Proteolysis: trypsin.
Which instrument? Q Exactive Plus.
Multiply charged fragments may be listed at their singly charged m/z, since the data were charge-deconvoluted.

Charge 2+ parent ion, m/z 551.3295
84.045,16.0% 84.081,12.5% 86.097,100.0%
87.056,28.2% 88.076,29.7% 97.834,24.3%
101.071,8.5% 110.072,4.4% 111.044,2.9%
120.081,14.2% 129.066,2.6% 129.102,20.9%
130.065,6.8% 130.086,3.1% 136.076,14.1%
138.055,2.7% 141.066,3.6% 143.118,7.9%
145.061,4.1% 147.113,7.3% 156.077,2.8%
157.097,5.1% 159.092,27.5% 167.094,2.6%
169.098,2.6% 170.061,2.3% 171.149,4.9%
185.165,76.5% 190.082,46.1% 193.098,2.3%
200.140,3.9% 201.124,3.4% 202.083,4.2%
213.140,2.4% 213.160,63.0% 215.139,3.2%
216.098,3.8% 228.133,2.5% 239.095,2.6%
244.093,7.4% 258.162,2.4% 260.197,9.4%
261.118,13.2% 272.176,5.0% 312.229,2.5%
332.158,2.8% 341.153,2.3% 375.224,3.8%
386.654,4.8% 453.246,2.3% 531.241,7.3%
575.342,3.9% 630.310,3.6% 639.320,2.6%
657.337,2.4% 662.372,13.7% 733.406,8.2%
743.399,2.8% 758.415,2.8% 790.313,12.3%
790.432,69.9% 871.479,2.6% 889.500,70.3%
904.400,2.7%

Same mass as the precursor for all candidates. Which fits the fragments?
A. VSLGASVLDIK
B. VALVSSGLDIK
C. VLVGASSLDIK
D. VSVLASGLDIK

(C)

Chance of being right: 99%
Peak assignments:
mz,ion
86.097,imm L/I
185.165,a2
889.500,y9
790.432,y8
213.160,b2
129.102,y1-H2O
662.372,y6
84.081,imm K-NH3
260.197,y2
101.071,int(GA-CO)
733.406,y7
147.113,y1
157.097,int(VG)
575.342,y5
375.224,y3
216.098,int(GAS)
201.124,int(SL)
130.086,y1-NH3
129.066,int(GA)
312.229,b3
228.133,int(VGA)